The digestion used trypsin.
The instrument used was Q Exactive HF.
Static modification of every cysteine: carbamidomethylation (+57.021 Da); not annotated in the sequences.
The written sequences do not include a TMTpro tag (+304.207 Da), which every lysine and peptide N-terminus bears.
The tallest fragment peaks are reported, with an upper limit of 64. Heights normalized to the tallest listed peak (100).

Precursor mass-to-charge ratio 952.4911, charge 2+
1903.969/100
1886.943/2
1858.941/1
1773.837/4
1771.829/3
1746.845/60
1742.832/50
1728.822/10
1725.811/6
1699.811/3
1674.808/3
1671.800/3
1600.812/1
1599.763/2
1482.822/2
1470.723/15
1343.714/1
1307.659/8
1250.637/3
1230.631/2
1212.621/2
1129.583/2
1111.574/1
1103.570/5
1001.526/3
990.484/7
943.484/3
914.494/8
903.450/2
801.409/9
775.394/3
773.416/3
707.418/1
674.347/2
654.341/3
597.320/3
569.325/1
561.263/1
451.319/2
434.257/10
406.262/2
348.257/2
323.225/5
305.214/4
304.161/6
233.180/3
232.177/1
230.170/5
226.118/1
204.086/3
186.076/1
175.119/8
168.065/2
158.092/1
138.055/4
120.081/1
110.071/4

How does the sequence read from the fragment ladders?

A neutral mass of 1902.968 Da follows from the precursor at m/z 952.4911 with charge 2+.

Stepping through the y ions from the C-terminus, beginning from water plus a proton (19.018):
y1 175.119: +156.101 = R
y2 304.161: +129.042 = E
y4 561.263: +257.102 = a mass that would fit A + W, or C(+57.02) + P, or E + Q
y5 674.347: +113.084 = L/I
y6 775.394: +101.047 = T
y7 903.450: +128.056 = Q
y8 990.484: +87.034 = S
y9 1103.570: +113.086 = L/I
y10 1250.637: +147.067 = F
y11 1307.659: +57.022 = G
y12 1470.723: +163.064 = Y
Remainder from the last y ion to MH+: 433.25 = E with the terminal +304.21

b ladder, read from the N-terminal end, beginning with a proton (1.007):
b1 434.257: +433.250 = E with the terminal +304.21
b2 597.320: +163.063 = Y
b3 654.341: +57.021 = G
b4 801.409: +147.068 = F
b5 914.494: +113.085 = L/I
b6 1001.526: +87.032 = S
b7 1129.583: +128.057 = Q
b8 1230.631: +101.048 = T
b9 1343.714: +113.083 = L/I
b11 1600.812: +257.098 = a mass that would fit A + W, or C(+57.02) + P, or E + Q
What remains between the final b ion and the whole peptide (MH+, less water)? 285.15 = a mass that would fit E + R, or V + W

Reading, N- to C-terminus: EYGFLSQTL[257.098 Da]ER (unresolved stretches are given as masses). Mass does not tell L from I, so L stands for either.

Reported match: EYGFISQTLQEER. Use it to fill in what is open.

The gap of 257.098 is QE, calculated 257.101.
The peptide's calculated mass is 1902.965 Da.

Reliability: 99%
Annotated peaks:
mz,ion
120.081,imm F
158.092,y_1-NH3+
175.119,y_1+
304.161,y_2+
305.214,cleaved tag
406.262,a_1+
434.257,b_1+
561.263,y_4+
569.325,a_2+
597.320,b_2+
654.341,b_3+
674.347,y_5+
773.416,a_4+
775.394,y_6+
801.409,b_4+
903.450,y_7+
914.494,b_5+
943.484,prec-H2O++
990.484,y_8+
1001.526,b_6+
1103.570,y_9+
1111.574,b_7-H2O+
1129.583,b_7+
1212.621,b_8-H2O+
1230.631,b_8+
1250.637,y_10+
1307.659,y_11+
1343.714,b_9+
1470.723,y_12+
1600.812,b_11+
1903.969,prec+